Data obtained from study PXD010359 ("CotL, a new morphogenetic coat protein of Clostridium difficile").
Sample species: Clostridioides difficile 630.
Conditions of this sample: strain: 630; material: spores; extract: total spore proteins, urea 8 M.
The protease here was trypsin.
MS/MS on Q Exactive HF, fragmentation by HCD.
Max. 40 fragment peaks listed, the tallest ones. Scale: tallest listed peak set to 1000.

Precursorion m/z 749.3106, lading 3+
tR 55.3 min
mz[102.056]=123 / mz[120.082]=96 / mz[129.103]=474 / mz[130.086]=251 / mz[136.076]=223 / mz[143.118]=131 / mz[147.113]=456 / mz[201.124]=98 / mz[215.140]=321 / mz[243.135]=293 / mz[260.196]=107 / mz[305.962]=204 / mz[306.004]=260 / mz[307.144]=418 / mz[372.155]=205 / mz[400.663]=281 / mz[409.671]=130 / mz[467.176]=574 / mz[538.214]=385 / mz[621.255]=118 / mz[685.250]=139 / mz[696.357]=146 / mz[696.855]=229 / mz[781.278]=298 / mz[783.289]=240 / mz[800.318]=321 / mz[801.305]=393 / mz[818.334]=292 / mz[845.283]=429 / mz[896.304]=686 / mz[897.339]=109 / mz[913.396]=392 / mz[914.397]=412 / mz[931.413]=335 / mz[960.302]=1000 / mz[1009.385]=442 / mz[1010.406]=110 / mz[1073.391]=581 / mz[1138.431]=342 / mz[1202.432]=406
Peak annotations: 102.056 Imm-E, 129.103 y1-H2O, 130.086 y1-NH3, 147.113 y1, 215.140 internal-LE-CO, 243.135 internal-LE, 307.144 y2, 467.176 y3, 538.214 y4, 685.250 y5, 781.278 y6-CH4SO, 800.318 b8-H2O, 801.305 b8-NH3, 818.334 b8, 845.283 y6, 896.304 y7-CH4SO, 913.396 b9-H2O, 914.397 b9-NH3, 931.413 b9, 960.302 y7, 1073.391 y8, 1138.431 y9-CH4SO, 1202.432 y9
Suggested sequence: QNSESNTGLLEIDC[Carbamidomethyl]M[Oxidation]AC[Carbamidomethyl]C[Carbamidomethyl]K (very high)
Calculated monoisotopic mass: 2244.9119 Da | Mass error: -0.9 ppm | Bonds covered: 11 of 18 | Taxon: Clostridioides difficile | Order not shown by the fragments: Q1-G8